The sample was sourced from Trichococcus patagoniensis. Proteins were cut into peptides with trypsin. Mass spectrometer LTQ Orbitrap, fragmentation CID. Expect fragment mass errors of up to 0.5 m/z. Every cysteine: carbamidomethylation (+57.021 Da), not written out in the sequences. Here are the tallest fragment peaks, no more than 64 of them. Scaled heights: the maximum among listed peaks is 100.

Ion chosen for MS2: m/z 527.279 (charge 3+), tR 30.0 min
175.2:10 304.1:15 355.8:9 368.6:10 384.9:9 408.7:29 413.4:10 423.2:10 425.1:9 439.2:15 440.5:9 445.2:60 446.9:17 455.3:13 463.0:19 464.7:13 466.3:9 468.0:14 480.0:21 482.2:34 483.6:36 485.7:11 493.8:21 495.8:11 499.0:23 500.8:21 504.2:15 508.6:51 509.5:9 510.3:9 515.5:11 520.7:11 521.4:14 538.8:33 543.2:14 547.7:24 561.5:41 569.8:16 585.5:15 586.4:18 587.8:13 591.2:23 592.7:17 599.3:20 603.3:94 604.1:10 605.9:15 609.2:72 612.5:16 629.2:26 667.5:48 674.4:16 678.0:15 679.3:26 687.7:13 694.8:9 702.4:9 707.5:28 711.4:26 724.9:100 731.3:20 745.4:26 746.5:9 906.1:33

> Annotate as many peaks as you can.
175.2 is y1 +R | 304.1 is y2 +E | 561.5 is y4 +EK | 674.4 is y5 +I | 745.4 is y6 +A | 408.7 is y7^2+ +A | 482.2 is y8^2+ +F | 538.8 is y9^2+ +L | 603.3 is y10^2+ +E | 667.5 is y11^2+ +K | 724.9 is y12^2+ +D | 483.6 is y12^3+ | 504.2 is b4 | 543.2 is y4-H2O | 521.4 is p-H2O^3+ | 746.5 is y6 isotope

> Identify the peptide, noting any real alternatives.
MDKELFAAIEKER (very high)

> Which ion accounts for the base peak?
The peak at m/z 724.9 comes from y12^2+, that is, the last 12 residues (DKELFAAIEKER), charge 2+.

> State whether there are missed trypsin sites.
Yes, 2; the enzyme did not cut after K3 and K11.

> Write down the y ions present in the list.
y1, y2, y4, y5, y6, y7, y8, y9, y10, y11 and y12.

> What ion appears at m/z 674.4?
The ion y5 gives the peak at m/z 674.4; it corresponds to the last 5 residues (IEKER), charge 1+.